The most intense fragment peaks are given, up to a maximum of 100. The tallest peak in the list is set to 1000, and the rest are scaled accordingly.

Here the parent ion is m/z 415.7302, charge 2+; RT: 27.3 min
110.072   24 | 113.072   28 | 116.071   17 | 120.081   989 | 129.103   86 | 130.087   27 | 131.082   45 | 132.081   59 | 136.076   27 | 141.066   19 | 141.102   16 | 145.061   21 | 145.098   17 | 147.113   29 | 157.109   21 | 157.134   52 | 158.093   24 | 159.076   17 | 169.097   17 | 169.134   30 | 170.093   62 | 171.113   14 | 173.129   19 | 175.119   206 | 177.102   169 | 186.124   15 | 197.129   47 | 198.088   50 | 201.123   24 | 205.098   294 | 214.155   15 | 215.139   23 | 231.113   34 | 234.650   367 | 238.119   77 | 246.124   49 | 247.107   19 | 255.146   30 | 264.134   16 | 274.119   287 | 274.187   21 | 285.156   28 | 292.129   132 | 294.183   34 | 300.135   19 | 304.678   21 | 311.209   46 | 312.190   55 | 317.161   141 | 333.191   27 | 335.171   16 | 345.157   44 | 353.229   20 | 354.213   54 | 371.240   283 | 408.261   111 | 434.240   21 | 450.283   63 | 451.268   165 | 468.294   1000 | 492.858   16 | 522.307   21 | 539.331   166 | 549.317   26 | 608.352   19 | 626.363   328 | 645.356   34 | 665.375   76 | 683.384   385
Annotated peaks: y1 175.119 | y2 274.187 | y3 371.240 | y4 468.294 | y4 2+ 234.650 | y5 539.331 | y6 626.363 | y7 683.384 | b2 205.098 | b3 292.129 | y1-H2O 157.109 | y1-NH3 158.093 | y3-H2O 353.229 | y3-NH3 354.213 | y4-H2O 450.283 | y4-NH3 451.268 | y5-NH3 522.307 | y6-H2O 608.352 | y6-H2O 2+ 304.678 | y7-H2O 665.375 | y7-H2O 2+ 333.191 | b3-H2O 274.119 | b4-H2O 345.157 | a2 177.102 | a3 264.134 | internal SA-CO 131.082 | internal SA-H2O 141.066 | internal AP-CO 141.102 | internal GS 145.061 | internal SA 159.076 | internal AP 169.097 | internal PV-CO 169.134 | internal PV 197.129 | internal PPV 294.183 | F immonium 120.081
Best match: FGSAPPVR
Certainty: 99%
PTMs: none | Molecular formula: C38H59N11O10 | Share of listed intensity explained: 81% | Bond coverage: 7 of 7 | Protein's organism: Homo sapiens | Precursor neutral mass: 829.446 Da

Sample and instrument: Species of origin: Homo sapiens. The peptide ions were fragmented by HCD.